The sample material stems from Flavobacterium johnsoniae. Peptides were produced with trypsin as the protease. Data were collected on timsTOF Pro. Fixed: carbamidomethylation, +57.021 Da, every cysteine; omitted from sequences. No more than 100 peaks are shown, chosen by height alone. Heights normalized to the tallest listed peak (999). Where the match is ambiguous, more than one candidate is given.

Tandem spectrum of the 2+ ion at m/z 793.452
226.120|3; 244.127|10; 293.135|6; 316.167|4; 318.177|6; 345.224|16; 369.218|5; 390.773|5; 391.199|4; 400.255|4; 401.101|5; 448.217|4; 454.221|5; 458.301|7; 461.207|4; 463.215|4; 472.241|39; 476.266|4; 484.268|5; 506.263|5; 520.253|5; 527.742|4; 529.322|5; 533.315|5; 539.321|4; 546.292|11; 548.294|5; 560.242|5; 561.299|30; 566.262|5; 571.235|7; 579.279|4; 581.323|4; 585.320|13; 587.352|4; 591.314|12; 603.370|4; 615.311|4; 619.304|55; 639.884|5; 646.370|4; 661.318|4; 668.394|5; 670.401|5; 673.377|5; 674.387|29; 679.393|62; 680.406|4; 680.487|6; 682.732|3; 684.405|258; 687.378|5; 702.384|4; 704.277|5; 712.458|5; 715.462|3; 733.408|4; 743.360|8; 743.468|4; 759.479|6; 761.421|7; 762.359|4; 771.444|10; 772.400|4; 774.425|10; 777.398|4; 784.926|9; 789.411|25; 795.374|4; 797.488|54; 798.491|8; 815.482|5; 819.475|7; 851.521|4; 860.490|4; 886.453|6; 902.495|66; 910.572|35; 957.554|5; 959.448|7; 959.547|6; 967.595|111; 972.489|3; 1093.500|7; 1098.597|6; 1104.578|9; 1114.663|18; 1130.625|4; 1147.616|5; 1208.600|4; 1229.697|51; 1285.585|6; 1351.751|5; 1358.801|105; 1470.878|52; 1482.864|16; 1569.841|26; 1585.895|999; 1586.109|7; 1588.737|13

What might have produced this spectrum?
DIKDFGLIPEIIGR (99%)

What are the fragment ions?
y3 at 345.224, y5 at 587.352, y6 at 684.405, y7 at 797.488, y8 at 910.572, y9 at 967.595, y10 at 1114.663, y11 at 1229.697, y12^2 at 679.393, y13 at 1470.878, b4 at 472.241, b5 at 619.304, b7 at 789.411, b8 at 902.495, a5 at 591.314, a7 at 761.421, p at 1585.895, internal-KDF at 391.199, internal-KDFG at 448.217, y7 isotope at 798.491

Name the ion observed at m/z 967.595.
Ion: y9. m/z: 967.595. Corresponds to the last 9 residues (GLIPEIIGR), charge 1+.

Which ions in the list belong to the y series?
y3, y5, y6, y7, y8, y9, y10, y11, y12 and y13.

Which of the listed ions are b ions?
b4, b5, b7 and b8.